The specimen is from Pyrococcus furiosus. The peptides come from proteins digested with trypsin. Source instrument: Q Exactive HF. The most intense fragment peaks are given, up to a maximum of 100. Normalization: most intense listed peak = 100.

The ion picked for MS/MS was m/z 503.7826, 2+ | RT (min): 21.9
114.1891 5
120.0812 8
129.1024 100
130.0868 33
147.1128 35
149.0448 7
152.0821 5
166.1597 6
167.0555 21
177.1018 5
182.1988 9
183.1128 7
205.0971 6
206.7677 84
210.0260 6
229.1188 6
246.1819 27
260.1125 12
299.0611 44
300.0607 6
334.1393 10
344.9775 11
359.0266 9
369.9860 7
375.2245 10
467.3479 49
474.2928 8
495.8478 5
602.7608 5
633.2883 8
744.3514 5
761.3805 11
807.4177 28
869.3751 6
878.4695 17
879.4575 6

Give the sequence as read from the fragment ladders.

Neutral precursor mass: 1005.551 Da, from m/z 503.7826 at charge 2+.

y-ion ladder, read starting at the C-terminus, from H2O plus a proton (19.018):
y1 147.1128: +128.0950 = K
y2 246.1819: +99.0691 = V
y3 375.2245: +129.0426 = E
y4 474.2928: +99.0683 = V
y? 807.4177: +333.1249 = a mass that would fit M(+15.99) + W
y? 878.4695: +71.0518 = A
The gap from the last y ion to the whole peptide (MH+) is 128.09, which corresponds to K

These steps get as far as KA{333.1249}VEVK, leaving the gaps open.

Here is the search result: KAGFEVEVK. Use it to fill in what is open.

Gap 333.1249 -> GFE (333.132)
Calculated mass 1005.549 Da; observed 1005.551 Da.

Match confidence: almost certain, 99%
Annotation: 129.1024 y1-H2O+, 147.1128 y1+, 130.0868 y1-NH3+, 807.4177 y7+, 246.1819 y2+, 878.4695 y8+, 761.3805 b7+, 334.1393 int GFE, 375.2245 y3+, 474.2928 y4+, 120.0812 immonium F, 183.1128 b2-NH3+, 744.3514 b7-NH3+